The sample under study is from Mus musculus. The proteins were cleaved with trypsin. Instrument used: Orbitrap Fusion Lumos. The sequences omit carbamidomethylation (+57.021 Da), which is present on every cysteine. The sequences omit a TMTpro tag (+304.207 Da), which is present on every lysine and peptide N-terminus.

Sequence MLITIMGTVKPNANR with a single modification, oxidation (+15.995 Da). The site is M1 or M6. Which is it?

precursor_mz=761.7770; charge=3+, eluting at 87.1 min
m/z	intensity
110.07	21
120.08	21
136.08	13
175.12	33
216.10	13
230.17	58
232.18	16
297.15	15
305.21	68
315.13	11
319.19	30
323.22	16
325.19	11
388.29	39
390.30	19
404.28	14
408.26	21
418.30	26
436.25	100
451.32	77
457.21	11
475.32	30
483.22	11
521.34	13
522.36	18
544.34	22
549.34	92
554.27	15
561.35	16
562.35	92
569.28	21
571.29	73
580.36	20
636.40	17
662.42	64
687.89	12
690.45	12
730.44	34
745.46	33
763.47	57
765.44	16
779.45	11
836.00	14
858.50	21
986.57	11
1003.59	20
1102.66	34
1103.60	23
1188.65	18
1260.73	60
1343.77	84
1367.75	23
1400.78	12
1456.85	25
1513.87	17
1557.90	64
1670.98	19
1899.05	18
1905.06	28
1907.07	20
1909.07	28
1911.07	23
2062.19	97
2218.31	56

The ion evidence from b(1) at 436.25, b(2) at 549.34 and b(3) at 662.42 matches a modified M6 and not a modification on M1. M6 is the modified position, so the peptide reads MLITIM[+15.9949]GTVKPNANR.

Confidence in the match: 99%
Peak assignments: {"y(1)": 175.12, "whole tag": 305.21, "a(1)": 408.26, "b(1)": 436.25, "y(4)-NH3": 457.21, "a(2)": 521.34, "b(2)": 549.34, "y(5)-NH3": 554.27, "y(5)": 571.29, "b(3)": 662.42, "int GTVK": 690.45, "b(4)-H2O": 745.46, "b(4)": 763.47, "y(6)-NH3": 986.57, "y(6)": 1003.59, "y(7)": 1102.66, "y(9)": 1260.73, "y(10)-CH4SO": 1343.77, "y(11)-CH4SO": 1456.85, "y(12)-CH4SO": 1557.90, "y(13)-CH4SO": 1670.98}
Probable second peptide in the scan: GLSPAQADSQFLENAK (3+, m/z 762.09): y(1) 451.32, b(2) 475.32, y(2) 522.36, b(3) 562.35, y(3) 636.40, b(5) 730.44, y(4) 765.44, b(6) 858.50